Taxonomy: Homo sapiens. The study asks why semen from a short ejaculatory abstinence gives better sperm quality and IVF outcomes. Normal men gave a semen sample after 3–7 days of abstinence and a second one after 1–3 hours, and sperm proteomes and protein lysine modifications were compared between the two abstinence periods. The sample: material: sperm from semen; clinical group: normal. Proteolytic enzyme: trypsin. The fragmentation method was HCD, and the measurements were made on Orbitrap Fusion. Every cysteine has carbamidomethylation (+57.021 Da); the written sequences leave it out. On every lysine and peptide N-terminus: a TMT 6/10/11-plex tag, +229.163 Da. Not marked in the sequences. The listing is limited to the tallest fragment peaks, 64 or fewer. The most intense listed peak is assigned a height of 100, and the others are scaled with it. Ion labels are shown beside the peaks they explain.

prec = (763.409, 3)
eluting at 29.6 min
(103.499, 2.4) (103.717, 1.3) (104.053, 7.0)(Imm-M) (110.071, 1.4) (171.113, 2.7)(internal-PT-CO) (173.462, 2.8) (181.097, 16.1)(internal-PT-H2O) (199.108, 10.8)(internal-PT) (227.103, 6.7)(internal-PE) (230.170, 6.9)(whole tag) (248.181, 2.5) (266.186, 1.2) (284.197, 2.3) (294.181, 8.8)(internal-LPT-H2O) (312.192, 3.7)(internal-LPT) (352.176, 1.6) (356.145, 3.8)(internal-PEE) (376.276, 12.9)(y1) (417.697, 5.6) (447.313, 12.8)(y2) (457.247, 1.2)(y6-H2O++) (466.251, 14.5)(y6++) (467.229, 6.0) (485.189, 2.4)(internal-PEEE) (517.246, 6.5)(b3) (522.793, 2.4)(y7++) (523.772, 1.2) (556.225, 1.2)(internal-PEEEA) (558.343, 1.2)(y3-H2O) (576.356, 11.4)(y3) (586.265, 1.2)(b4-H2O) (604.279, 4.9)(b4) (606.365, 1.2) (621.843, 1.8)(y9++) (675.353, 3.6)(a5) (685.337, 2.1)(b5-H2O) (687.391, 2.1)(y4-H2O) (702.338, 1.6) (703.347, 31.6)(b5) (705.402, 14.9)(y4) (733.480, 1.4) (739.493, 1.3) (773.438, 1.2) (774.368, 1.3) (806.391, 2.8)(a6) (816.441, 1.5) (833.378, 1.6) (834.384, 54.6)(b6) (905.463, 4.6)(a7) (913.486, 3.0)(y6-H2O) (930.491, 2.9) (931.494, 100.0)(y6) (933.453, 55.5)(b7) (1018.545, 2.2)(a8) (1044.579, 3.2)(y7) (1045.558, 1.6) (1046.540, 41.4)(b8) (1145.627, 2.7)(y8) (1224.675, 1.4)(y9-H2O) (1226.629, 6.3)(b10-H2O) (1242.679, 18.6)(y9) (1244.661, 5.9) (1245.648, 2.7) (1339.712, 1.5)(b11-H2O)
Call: DGDSVMVLPTIPEEEAK
Conf.: almost certain
Modifications: only the fixed ones
Calculated monoisotopic mass: 2287.2023 Da
Matched intensity: 90%
Cleavages seen: 13 of 16
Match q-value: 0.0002
Organism: Homo sapiens
Observed mass: 2287.205 Da
Order taken from the database: D1-D3, P12-E13